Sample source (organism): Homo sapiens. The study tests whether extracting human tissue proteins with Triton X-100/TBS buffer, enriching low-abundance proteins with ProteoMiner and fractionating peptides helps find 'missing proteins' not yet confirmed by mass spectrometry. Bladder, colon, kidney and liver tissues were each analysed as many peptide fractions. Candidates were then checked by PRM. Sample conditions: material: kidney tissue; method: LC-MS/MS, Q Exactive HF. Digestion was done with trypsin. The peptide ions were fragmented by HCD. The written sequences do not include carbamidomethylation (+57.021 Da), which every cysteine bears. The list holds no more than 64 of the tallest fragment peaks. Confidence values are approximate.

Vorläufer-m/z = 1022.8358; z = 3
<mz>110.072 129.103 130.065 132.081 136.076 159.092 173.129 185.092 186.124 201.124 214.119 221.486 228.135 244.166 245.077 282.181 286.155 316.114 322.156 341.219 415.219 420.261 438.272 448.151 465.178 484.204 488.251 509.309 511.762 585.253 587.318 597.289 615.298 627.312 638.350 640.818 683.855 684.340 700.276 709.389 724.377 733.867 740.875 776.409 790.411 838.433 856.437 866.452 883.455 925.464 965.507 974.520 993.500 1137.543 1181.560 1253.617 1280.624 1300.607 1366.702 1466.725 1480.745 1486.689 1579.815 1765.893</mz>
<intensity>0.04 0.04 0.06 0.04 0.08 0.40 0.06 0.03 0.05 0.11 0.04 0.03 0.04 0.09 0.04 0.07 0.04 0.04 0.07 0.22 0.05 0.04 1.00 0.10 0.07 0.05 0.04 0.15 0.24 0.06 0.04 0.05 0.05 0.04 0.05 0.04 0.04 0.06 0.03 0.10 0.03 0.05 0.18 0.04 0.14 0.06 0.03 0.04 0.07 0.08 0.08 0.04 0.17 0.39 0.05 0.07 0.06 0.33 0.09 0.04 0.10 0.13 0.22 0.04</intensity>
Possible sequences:
  ISVDEALQHPYINVWYDPSEAEAPPPK isolated at M+1 [high]
Mods: none | Molecular formula: C141H205N33O44 | Monoisotopic mass: 3064.4818 Da | Share of listed intensity explained: 87% | Cleavages seen: 20 of 26 | Source protein: Mitogen-activated protein kinase 8 (MAPK8, P45983)
Ion assignments:
mz,ion
110.072,Imm-H
129.103,y1-H2O
136.076,Imm-Y
159.092,Imm-W
173.129,a2
185.092,int PS
186.124,int NV-CO
201.124,b2
214.119,int NV
228.135,int IN
244.166,y2
245.077,int DE
282.181,b3-H2O
286.155,int VW
316.114,int DEA
341.219,y3
415.219,b4
420.261,y4-H2O
438.272,y4
465.178,int WYD
488.251,b9-H2O²⁺
509.309,y5
511.762,y10²⁺
585.253,int PSEAEA
587.318,int PYINV
597.289,b6-H2O
615.298,b6
627.312,b11²⁺
638.350,y6
683.855,b12²⁺
709.389,y7
740.875,b13²⁺
790.411,b14²⁺
838.433,y8
856.437,b8
883.455,b15²⁺
925.464,y9
965.507,a9
993.500,b9
1137.543,y11
1253.617,b11
1300.607,y12
1366.702,b12
1480.745,b13
1486.689,y13
1579.815,b14
1765.893,b15